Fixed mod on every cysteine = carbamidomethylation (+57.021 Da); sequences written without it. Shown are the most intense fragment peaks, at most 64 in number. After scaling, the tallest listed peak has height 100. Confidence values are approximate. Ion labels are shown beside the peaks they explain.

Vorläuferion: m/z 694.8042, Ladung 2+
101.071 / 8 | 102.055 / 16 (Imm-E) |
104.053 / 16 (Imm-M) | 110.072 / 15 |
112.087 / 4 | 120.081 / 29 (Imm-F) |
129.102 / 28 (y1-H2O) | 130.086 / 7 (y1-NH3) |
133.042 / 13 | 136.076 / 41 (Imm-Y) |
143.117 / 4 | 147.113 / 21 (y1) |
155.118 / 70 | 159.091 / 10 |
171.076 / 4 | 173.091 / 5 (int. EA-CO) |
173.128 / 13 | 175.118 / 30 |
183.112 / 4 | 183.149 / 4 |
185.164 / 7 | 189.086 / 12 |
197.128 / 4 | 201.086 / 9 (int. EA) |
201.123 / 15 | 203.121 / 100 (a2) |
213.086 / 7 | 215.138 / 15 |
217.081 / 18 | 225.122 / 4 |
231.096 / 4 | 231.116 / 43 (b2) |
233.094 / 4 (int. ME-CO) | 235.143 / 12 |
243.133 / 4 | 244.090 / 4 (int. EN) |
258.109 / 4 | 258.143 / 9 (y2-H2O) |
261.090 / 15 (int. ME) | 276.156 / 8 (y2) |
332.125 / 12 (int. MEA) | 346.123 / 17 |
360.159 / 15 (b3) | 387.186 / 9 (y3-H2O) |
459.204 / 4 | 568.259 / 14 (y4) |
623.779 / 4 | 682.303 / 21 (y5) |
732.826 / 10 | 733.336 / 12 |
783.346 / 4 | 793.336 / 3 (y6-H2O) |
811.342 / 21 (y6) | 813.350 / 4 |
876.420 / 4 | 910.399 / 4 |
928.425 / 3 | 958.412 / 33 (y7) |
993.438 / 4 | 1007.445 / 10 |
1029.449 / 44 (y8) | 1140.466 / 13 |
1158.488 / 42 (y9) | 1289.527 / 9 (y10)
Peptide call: VMEAFENYEEK - confident, 99%
Modifications: none
Molecular formula: C61H89N13O22S
Monoisotopic mass: 1387.5966 Da
Precursor error: -2.0 ppm
Matched intensity: 60%
Bonds covered: 9 of 10
Source protein: von Willebrand factor A domain-containing protein 8 (VWA8, A3KMH1)
Position in protein: 1745-1755
Measured neutral mass: 1387.594 Da

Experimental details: Sample: Homo sapiens. Recorded for this sample: material: colorectal tissue, microdissected cells (FFPE); clinical group: adenoma. Note that fragmentation was by HCD.